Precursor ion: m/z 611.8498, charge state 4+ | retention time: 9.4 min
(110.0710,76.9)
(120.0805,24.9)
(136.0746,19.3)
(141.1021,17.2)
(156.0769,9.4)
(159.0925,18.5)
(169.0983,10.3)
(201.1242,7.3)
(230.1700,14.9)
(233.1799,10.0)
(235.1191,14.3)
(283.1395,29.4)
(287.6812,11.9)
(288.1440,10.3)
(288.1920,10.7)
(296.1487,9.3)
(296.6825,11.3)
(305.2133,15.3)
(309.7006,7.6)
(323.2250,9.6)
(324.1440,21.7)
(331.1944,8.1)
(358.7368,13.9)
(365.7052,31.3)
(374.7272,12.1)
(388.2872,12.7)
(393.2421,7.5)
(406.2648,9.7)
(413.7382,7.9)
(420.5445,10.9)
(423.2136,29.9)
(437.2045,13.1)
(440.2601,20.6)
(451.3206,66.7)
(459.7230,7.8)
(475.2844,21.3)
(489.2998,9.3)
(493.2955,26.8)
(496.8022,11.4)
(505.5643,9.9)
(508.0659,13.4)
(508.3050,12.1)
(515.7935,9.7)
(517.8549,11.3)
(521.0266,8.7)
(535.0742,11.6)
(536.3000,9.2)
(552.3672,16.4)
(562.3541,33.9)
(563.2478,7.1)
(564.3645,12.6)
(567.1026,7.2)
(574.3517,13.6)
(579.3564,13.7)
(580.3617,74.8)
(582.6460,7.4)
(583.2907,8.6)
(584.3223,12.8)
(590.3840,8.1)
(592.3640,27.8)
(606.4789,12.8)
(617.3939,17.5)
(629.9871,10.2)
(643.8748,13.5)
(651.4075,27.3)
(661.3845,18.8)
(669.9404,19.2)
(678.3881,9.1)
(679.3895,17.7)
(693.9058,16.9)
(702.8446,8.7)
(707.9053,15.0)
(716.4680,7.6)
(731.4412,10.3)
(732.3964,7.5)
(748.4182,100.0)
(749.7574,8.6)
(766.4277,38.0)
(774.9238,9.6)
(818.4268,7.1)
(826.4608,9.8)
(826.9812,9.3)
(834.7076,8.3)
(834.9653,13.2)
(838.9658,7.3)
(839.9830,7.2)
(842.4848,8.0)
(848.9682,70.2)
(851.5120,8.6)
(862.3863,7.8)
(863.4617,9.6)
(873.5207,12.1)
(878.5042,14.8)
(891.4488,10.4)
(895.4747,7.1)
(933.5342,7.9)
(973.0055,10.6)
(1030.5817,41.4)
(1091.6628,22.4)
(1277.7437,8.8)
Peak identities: y1 +K[+304.2071] (451.32), y2 +E (580.36), y3 +A (651.41), y4^2 +P (374.73), y6 +AN (933.53), y7 +P (1030.58), y7^2 (515.79), y8^2 +H (584.32), y12^2 (839.98), b1 +[+304.2071]-T (406.26), b2 +S (493.30), b3 +V (592.36), b4 +S (679.39), b5 +S (766.43), b8 +LIV (1091.66), b9 +W (1277.74), b10^2 +H (707.91), b13^2 +PAN (848.97), y2-18 (562.35), y11-17^2 (774.92), b2-18 (475.28), b3-18 (574.35), b4-18 (661.38), b5-18 (748.42), a3 (564.36), int. PA-28 (141.10), int. PA (169.10), int. SL (201.12), int. HP (235.12), int. PAN (283.14), int. WH-28 (296.15), int. WH (324.14), int. VWH (423.21), int. IVWH (536.30), H immonium (110.07), W immonium (159.09), whole tag (305.21)
What it could be: {"[+304.2071]-TSVSSLIVWHPANPAEK[+304.2071]": "near certain"}
Formula: C99[13C]14H180N24[15N]4O31
Theoretical neutral mass: 2443.3720 Da
Matched intensity: 57%
Backbone bonds with an ion: 13 of 16
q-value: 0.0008
Protein: Microtubule-associated protein 1B (MAP1B, P46821)
Residues: 467-483
Measured neutral mass: 2443.370 Da
Residues the ladder does not order: L6-V8, A12-N13

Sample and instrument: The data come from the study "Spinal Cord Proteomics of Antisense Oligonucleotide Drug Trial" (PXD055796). This sample is of Homo sapiens origin. Recorded for this sample: run type: fraction series; material: spinal cord tissue; extract: high-pH reversed-phase peptide fraction; fraction: 23. The digesting enzyme was trypsin. Instrument: Orbitrap Astral (fragmentation by HCD).